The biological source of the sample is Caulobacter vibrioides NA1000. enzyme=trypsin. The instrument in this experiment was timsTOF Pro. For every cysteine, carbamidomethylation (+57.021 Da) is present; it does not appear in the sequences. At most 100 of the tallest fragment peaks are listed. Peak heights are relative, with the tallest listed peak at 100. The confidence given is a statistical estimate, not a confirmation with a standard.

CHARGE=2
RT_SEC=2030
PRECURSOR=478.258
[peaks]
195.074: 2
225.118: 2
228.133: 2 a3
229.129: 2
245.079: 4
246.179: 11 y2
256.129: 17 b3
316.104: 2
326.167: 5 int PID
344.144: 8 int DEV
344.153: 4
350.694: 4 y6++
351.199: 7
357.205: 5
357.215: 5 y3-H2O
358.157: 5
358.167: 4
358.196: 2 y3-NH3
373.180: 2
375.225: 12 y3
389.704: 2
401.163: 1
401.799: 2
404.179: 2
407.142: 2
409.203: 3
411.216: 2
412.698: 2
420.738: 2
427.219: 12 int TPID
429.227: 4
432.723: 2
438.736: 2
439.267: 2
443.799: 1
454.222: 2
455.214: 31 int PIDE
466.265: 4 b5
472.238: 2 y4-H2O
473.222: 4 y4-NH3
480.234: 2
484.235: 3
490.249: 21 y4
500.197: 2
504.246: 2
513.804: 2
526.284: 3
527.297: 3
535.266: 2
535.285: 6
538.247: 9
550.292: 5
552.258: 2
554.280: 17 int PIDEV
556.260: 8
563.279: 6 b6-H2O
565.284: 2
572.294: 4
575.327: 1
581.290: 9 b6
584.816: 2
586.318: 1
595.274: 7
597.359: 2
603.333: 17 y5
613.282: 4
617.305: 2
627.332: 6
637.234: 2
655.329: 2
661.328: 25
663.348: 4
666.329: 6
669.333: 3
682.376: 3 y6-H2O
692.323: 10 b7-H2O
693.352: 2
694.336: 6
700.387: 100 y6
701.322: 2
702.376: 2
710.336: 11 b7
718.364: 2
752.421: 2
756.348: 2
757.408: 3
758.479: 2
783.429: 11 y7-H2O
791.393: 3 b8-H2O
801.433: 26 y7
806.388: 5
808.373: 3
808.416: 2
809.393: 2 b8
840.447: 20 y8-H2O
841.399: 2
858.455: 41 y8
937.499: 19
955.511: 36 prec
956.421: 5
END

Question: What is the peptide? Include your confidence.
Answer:
- PGTPIDEVK	99%

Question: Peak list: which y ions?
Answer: y2, y3, y4, y5, y6, y7 and y8.

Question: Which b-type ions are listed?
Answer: b3, b5, b6, b7 and b8.

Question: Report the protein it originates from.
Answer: N-acyl-L-amino acid amidohydrolase (CCNA_03347, A0A0H3CEN1), residues 350 to 358.

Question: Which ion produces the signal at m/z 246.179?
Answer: The signal at m/z 246.179 is annotated y2: the last 2 residues (VK), charge 1+.